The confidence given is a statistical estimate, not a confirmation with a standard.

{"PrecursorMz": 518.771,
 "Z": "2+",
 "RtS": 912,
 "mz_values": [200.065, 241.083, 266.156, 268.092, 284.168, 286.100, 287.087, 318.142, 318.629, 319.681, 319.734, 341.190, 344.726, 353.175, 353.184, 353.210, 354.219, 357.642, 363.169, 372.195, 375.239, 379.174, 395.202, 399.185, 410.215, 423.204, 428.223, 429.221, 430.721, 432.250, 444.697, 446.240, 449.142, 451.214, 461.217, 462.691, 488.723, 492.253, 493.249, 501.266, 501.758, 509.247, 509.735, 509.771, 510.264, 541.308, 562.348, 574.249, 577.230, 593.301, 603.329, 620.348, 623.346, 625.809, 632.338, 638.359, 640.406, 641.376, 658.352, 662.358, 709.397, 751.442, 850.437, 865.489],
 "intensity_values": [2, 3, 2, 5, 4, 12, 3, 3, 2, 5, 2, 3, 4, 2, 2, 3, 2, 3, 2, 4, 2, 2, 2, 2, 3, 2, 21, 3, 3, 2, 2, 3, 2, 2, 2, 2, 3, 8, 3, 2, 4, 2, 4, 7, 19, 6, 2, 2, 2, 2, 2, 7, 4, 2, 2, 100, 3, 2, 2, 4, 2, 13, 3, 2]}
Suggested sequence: (+42.01)-ENLPISGHK (confidence 0.85)
PTMs: acetylation on the N-terminus | Monoisotopic mass: 1035.5349 Da | Backbone bonds with an ion: 7 of 8 | Species: Homo sapiens | Order not shown by the fragments: H8-K9
Interpreted peaks:
b(2)-H2O 268.09
y(2) 284.17
b(2) 286.10
y(6)++ 319.68
y(3) 341.19
ISGH internal 395.20
b(3) 399.19
y(4)-H2O 410.22
y(4) 428.22
PISGH internal 492.25
p-H2O++ 509.77
p-NH3++ 510.26
y(5) 541.31
y(6)-H2O 620.35
y(6) 638.36
y(7) 751.44
y(8) 865.49

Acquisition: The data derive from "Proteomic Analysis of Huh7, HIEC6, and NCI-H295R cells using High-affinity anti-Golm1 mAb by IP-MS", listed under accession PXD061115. Taxon: Homo sapiens. Sample details: strain: HIEC-6; treatment: anti-Golm1 (GP73) antibody pull-down; extract: immunoprecipitation. Digestion enzyme: trypsin. Spectra from Bruker Daltonics timsTOF series.